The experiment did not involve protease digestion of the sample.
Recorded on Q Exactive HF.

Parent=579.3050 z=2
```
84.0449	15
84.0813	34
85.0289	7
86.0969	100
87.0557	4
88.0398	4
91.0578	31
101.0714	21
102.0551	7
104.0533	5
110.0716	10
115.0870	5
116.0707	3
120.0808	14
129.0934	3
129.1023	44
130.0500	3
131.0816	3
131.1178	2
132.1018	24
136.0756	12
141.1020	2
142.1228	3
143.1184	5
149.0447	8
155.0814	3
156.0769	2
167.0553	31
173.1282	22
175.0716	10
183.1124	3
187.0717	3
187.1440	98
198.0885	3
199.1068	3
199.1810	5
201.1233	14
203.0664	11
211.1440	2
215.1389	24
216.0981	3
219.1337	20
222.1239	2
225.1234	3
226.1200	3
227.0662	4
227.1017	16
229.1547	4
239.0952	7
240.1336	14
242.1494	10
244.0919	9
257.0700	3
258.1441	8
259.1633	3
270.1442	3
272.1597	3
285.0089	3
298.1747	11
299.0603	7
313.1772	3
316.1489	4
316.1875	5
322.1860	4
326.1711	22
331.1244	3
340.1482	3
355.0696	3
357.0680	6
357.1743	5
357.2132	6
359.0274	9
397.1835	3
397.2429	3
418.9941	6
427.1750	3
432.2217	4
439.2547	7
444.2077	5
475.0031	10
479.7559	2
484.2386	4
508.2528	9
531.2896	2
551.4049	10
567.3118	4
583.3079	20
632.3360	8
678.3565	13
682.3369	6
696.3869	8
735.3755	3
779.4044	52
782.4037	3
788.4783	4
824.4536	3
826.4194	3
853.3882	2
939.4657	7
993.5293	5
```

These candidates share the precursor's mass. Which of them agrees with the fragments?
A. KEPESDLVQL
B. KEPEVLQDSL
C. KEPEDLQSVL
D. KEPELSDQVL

(B)
b and y ions matched to peaks: 3 for A, 7 for B, 3 for C and 3 for D.

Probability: 99%
Ions assigned:
- imm E-H2O, 84.0449
- imm K-NH3, 84.0813
- imm L/I, 86.0969
- imm D, 88.0398
- imm Q, 101.0714
- imm E, 102.0551
- y1+, 132.1018
- y2-H2O+, 201.1233
- y2+, 219.1337
- b2-H2O+, 240.1336
- b2+, 258.1441
- y3-H2O+, 316.1489
- int(PEV), 326.1711
- int(QDS), 331.1244
- int(LQD), 357.1743
- int(PEVL), 439.2547
- y4-H2O+, 444.2077
- b4+, 484.2386
- int(PEVLQ), 567.3118
- b5+, 583.3079
- int(PEVLQD), 682.3369
- b6+, 696.3869
- b7+, 824.4536